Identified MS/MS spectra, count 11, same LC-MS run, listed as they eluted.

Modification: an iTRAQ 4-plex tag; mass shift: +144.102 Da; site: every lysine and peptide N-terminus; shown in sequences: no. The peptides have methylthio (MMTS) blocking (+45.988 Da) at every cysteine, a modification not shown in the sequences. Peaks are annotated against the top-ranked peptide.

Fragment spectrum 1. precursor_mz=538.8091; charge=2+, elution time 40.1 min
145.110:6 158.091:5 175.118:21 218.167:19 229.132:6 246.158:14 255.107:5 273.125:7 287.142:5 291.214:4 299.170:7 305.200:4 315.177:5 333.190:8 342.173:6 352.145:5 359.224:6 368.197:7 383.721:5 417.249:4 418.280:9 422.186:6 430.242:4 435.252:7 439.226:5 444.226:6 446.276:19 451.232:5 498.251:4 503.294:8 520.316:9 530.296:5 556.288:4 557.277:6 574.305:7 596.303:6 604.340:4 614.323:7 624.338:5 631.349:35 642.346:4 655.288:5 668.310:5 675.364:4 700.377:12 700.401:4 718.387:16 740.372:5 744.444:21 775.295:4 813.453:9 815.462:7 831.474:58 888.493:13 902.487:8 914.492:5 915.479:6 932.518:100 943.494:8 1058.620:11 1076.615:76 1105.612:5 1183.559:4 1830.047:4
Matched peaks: 1076.62 (precursor), 831.47 (b7), 631.35 (b5), 175.12 (y1), 744.44 (y7), 446.28 (b3), 718.39 (b6), 246.16 (b1), 700.38 (b6-H2O), 813.45 (b7-H2O), 418.28 (a3), 333.19 (b2), 503.29 (b4), 299.17 (internal LGQ), 614.32 (b5-NH3), 145.11 (whole tag), 229.13 (y2-NH3), 530.30 (precursor-NH3^2), 158.09 (y1-NH3), 315.18 (b2-H2O), 305.20 (a2)
Best hit: TSLGQSIAR
Confidence: 0.99
Formula: C42[13C]3H81N14[15N]O15
Calculated monoisotopic mass: 1075.6108 Da
Mass error: -6.6 ppm
Species: Acidithiobacillus ferrooxidans

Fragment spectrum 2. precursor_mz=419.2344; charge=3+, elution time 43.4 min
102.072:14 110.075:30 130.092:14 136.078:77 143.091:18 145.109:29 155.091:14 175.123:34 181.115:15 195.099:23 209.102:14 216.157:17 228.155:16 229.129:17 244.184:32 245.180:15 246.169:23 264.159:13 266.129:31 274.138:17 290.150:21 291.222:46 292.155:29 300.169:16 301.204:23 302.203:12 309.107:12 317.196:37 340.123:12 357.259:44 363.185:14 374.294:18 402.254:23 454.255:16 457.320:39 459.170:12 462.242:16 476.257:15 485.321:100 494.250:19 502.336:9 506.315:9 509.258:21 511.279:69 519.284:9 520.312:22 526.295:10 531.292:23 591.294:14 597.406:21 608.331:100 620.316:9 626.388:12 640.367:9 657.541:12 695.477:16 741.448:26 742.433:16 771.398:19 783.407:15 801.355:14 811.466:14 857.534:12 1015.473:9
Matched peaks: 485.32 (b3), 608.33 (y6), 136.08 (immonium Y), 511.28 (y5), 357.26 (b2), 457.32 (a3), 317.20 (y3), 175.12 (y1), 244.18 (b1), 266.13 (internal GHA), 110.08 (immonium H), 145.11 (whole tag), 771.40 (y7), 494.25 (y5-NH3), 229.13 (y2-NH3), 300.17 (y3-NH3), 454.26 (y4), 591.29 (y6-NH3)
Best hit: VLQYPGHAAR
Confidence: 0.99
Formula: C54[13C]3H90N17[15N]O14
Calculated monoisotopic mass: 1254.6955 Da
Mass error: -11.2 ppm
Species: Acidithiobacillus ferrooxidans

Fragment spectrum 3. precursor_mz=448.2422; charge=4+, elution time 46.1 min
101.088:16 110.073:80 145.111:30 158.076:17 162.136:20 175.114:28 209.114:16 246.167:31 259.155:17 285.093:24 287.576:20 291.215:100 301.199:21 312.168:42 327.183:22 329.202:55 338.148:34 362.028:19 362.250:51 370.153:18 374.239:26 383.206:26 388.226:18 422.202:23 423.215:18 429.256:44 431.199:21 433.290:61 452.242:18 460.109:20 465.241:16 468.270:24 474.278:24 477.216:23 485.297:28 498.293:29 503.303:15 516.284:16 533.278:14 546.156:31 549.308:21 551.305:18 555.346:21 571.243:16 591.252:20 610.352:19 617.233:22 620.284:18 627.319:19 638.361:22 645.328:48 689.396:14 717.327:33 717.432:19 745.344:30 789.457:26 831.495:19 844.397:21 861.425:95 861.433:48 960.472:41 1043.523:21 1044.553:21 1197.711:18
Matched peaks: 291.22 (y1), 861.43 (b7), 110.07 (immonium H), 433.29 (y3), 362.25 (y2), 960.47 (b8), 145.11 (whole tag), 422.20 (b7-H2O^2), 844.40 (b7-NH3), 1044.55 (y8), 1043.52 (b9-CH4SO)
Best hit: ATSARDDVM[Oxidation]HLAAK
Confidence: 0.90
Formula: C69[13C]6H128N22[15N]2O24S
Calculated monoisotopic mass: 1788.9396 Da
Mass error: +0.1 ppm
Species: Acidithiobacillus ferrooxidans

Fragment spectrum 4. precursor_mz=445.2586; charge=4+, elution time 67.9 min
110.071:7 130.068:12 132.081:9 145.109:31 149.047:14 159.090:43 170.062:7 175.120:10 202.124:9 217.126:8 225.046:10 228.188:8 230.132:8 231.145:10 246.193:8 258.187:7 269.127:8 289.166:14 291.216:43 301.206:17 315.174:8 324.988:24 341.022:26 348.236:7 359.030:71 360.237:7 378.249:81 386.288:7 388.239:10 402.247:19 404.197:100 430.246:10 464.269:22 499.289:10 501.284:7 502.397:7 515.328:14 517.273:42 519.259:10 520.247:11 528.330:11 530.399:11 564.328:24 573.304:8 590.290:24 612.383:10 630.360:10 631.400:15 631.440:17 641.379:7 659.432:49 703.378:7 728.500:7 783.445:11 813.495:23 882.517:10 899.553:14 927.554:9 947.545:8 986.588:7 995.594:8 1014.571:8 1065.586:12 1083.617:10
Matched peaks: 378.25 (y2), 659.43 (b3), 159.09 (immonium W), 291.22 (y1), 145.11 (whole tag), 564.33 (y3), 813.50 (b5), 631.44 (a3), 899.55 (a6), 530.40 (b2), 1083.62 (b8-H2O), 499.29 (b7-NH3^2), 927.55 (b6), 269.13 (internal PGN), 1014.57 (b7), 502.40 (a2), 360.24 (y2-H2O), 986.59 (a7)
Best hit: LKEPGNSSLWSK
Confidence: 0.99
Formula: C72[13C]9H132N19[15N]3O22
Calculated monoisotopic mass: 1777.0100 Da
Mass error: -2.6 ppm

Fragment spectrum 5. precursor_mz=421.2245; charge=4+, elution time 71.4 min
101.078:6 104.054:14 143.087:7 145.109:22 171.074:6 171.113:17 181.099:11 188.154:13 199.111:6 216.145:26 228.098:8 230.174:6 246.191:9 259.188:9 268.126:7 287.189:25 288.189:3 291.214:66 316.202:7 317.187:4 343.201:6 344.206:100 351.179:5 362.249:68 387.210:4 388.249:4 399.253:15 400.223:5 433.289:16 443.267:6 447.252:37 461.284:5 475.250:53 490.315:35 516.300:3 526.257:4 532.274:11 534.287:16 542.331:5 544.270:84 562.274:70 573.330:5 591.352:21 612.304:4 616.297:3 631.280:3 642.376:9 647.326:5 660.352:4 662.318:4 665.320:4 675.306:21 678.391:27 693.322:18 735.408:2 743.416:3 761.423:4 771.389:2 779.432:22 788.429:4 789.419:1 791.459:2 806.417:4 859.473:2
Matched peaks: 344.21 (b3), 544.27 (b5-H2O), 562.27 (b5), 362.25 (y2), 291.21 (y1), 475.25 (b4), 447.25 (a4), 490.32 (y4), 678.39 (y6), 216.15 (b1), 287.19 (b2), 145.11 (whole tag), 779.43 (y7), 591.35 (y5), 675.31 (b6-H2O), 693.32 (b6), 534.29 (a5), 433.29 (y3), 104.05 (immonium M), 188.15 (a1), 259.19 (a2), 665.32 (a6), 806.42 (b7), 761.42 (y7-H2O), 859.47 (y8-NH3)
Best hit: AAGMSMIPTSTGAAK
Confidence: 0.99
Formula: C65[13C]6H124N18[15N]2O22S2
Calculated monoisotopic mass: 1680.8782 Da
Mass error: -5.6 ppm

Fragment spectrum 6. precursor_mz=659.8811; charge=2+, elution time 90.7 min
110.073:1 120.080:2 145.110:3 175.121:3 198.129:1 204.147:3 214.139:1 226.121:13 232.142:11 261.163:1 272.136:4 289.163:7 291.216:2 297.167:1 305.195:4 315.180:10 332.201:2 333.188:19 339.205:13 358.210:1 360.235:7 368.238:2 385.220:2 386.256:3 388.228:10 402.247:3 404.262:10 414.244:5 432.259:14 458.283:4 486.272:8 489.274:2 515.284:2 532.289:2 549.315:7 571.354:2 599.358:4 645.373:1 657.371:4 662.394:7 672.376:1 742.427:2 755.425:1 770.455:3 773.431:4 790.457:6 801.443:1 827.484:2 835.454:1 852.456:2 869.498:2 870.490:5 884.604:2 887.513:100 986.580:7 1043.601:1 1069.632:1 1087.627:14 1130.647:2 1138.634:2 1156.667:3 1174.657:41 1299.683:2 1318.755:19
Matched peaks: 887.51 (y8), 333.19 (b2), 1318.76 (precursor), 432.26 (b3), 1087.63 (b9), 226.12 (internal PQ), 339.21 (internal PQI), 232.14 (b1), 404.26 (a3), 315.18 (b2-H2O), 486.27 (internal PQIF), 986.58 (y9), 549.32 (y5), 289.16 (y3), 662.39 (y6), 790.46 (y7), 870.49 (y8-NH3), 414.24 (b3-H2O), 657.37 (b5), 305.20 (a2), 272.14 (y3-NH3), 599.36 (internal PQIFI), 773.43 (y7-NH3), 402.25 (y4), 204.15 (a1), 770.46 (b6), 145.11 (whole tag), 175.12 (y1), 532.29 (y5-NH3), 385.22 (y4-NH3), 120.08 (immonium F), 645.37 (y6-NH3)
Best hit: STVPQIFIGGR
Confidence: 0.99
Formula: C57[13C]3H99N16[15N]O16
Calculated monoisotopic mass: 1317.7527 Da
Mass error: -3.8 ppm
Species: Acidithiobacillus ferrooxidans

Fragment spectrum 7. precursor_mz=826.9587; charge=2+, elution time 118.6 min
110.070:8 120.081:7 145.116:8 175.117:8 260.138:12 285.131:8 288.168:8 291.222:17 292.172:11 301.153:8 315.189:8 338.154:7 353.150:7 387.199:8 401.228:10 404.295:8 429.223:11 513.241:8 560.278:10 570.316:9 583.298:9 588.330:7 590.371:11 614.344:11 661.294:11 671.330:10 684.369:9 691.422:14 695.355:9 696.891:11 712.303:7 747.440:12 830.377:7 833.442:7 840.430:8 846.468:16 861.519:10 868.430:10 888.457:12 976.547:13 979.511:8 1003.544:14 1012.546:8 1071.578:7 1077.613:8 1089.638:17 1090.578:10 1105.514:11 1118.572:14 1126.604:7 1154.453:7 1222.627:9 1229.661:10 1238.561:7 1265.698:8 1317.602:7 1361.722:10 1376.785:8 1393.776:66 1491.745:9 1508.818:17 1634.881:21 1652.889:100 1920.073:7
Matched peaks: 1652.89 (precursor), 691.42 (y4), 976.55 (y7), 590.37 (y3), 292.17 (b1), 861.52 (y6), 1361.72 (y10), 404.30 (y2), 110.07 (immonium H), 1077.61 (y8), 120.08 (immonium F)
Best hit: FHFTDGITWIK
Confidence: 0.90
Formula: C75[13C]6H117N17[15N]2O18
Calculated monoisotopic mass: 1651.8966 Da
Mass error: +3.8 ppm
Species: Acidithiobacillus ferrooxidans

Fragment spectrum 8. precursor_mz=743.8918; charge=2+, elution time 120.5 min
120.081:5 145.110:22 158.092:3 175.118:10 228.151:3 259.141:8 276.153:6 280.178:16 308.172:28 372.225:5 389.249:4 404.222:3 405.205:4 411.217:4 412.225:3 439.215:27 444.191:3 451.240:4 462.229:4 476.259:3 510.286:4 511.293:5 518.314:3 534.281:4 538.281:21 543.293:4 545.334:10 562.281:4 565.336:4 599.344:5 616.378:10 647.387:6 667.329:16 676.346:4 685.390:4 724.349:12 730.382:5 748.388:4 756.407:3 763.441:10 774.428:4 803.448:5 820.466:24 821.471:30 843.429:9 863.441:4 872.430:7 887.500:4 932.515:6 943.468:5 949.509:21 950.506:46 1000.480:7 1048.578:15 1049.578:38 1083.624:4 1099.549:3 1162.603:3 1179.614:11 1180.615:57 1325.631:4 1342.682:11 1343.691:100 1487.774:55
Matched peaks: 308.17 (b1), 439.22 (b2), 820.47 (y8), 145.11 (whole tag), 949.51 (y9), 538.28 (b3), 667.33 (b4), 280.18 (a1), 1048.58 (y10), 724.35 (b5), 1179.61 (y11), 616.38 (y6), 175.12 (y1), 763.44 (y7), 545.33 (y5), 259.14 (y2-NH3), 372.23 (y3-NH3), 803.45 (y8-NH3), 599.34 (y6-NH3), 120.08 (immonium F), 389.25 (y3), 510.29 (a3), 411.22 (a2), 1162.60 (y11-NH3), 158.09 (y1-NH3)
Best hit: YMVEGFAGVLTR
Confidence: 0.99
Formula: C65[13C]3H107N16[15N]O18S
Calculated monoisotopic mass: 1485.7772 Da
Mass error: -5.5 ppm
Species: Acidithiobacillus ferrooxidans

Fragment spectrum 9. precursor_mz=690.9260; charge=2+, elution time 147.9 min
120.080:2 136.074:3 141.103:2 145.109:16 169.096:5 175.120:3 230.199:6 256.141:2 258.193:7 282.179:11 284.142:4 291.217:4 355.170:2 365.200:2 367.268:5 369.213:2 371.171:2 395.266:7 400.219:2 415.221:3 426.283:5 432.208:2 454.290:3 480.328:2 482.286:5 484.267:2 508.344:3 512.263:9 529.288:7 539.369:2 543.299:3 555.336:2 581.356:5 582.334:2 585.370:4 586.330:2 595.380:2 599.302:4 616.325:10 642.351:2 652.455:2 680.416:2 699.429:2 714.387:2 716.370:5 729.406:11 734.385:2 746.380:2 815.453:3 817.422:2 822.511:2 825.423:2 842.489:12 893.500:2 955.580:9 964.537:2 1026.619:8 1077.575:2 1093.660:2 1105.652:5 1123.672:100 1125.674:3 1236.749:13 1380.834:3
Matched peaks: 1123.67 (y10), 145.11 (whole tag), 842.49 (y7), 282.18 (internal PAL), 729.41 (y6), 616.33 (y5), 955.58 (y8), 512.26 (y4-NH3), 1026.62 (y9), 395.27 (internal PALL), 258.19 (b1), 529.29 (y4), 230.20 (a1), 426.28 (b3), 1105.65 (y10-H2O), 599.30 (y5-NH3), 284.14 (internal PW), 175.12 (y1), 652.46 (b5), 595.38 (internal PALLIS), 371.17 (internal SPW), 539.37 (b4), 365.20 (y6^2)
Best hit: IPALLISPWAR
Confidence: 0.99
Formula: C64[13C]3H109N16[15N]O14
Calculated monoisotopic mass: 1379.8411 Da
Mass error: -2.6 ppm
Species: Acidithiobacillus ferrooxidans

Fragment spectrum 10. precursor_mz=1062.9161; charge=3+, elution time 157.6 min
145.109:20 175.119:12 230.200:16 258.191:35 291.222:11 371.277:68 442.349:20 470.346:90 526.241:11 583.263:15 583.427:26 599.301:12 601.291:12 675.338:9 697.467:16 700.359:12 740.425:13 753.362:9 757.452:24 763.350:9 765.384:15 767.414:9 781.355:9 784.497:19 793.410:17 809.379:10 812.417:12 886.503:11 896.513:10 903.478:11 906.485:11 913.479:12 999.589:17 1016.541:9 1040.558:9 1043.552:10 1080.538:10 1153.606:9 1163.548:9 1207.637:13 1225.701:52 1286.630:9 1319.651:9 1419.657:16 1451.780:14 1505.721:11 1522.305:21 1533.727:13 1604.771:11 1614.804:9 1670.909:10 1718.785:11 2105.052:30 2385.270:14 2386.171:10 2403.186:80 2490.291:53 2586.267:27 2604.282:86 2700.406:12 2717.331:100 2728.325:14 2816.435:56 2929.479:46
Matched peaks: 2717.33 (y25), 470.35 (b3), 2604.28 (y24), 2403.19 (y22), 371.28 (b2), 2816.44 (y26), 1225.70 (y11), 2929.48 (y27), 258.19 (b1), 2105.05 (y19), 2586.27 (y24-H2O), 583.43 (b4), 757.45 (y7), 145.11 (whole tag), 442.35 (a3), 784.50 (b6), 999.59 (y9), 230.20 (a1), 697.47 (b5), 1451.78 (y13-NH3), 740.43 (y7-NH3), 175.12 (y1), 886.50 (y8), 2386.17 (y22-NH3)
Best hit: LLVINSPSNPSGMTYSRPELEALGEVLR
Confidence: 0.90
Formula: C137[13C]3H232N37[15N]O44S
Calculated monoisotopic mass: 3185.6876 Da
Mass error: +12.2 ppm
Species: Acidithiobacillus ferrooxidans

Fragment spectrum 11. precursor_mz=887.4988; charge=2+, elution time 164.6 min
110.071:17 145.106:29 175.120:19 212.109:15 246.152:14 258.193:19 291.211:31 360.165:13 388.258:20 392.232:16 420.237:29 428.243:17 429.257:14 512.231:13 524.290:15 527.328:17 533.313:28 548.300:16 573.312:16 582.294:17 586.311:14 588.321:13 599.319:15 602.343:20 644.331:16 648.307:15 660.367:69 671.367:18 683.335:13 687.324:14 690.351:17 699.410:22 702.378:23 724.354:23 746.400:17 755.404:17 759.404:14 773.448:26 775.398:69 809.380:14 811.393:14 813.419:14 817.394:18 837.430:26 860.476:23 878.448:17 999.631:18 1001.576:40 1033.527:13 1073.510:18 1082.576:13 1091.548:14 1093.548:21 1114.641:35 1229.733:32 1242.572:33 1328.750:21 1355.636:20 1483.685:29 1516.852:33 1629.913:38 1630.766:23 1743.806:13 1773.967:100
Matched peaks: 660.37 (b5), 775.40 (y6), 1001.58 (y8), 1114.64 (y9), 1516.85 (y13), 773.45 (b6), 1328.75 (y11), 175.12 (y1), 258.19 (b1), 999.63 (b8), 527.33 (b4-H2O)
Best hit: LSTVDLLIPNIEFR
Confidence: 0.90
Formula: C79[13C]3H136N19[15N]O23
Calculated monoisotopic mass: 1773.0158 Da
Mass error: -18.5 ppm
Species: Acidithiobacillus ferrooxidans

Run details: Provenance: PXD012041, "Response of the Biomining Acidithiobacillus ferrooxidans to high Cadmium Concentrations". Species of origin: Acidithiobacillus ferrooxidans ATCC 53993. The study asks how the biomining acidophile Acidithiobacillus ferrooxidans ATCC 53993 copes with high cadmium concentrations. Cells grown without cadmium, cells adapted to 100 mM CdSO4 and cells given a 60 min shock in 75 mM CdSO4 were compared by iTRAQ 4-plex quantitative proteomics. The three labelled samples were pooled into one mix, which was injected three times as technical replicates. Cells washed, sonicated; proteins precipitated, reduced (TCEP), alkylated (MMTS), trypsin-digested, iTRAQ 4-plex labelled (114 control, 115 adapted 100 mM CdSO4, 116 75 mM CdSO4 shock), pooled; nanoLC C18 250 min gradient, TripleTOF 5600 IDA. Conditions of this sample: strain: ATCC 53993; material: cells; itraq mix: control (114), adapted to 100 mM CdSO4 (115), 60 min shock in 75 mM CdSO4 (116). Proteolysis: trypsin. The measurements were made on TripleTOF 5600.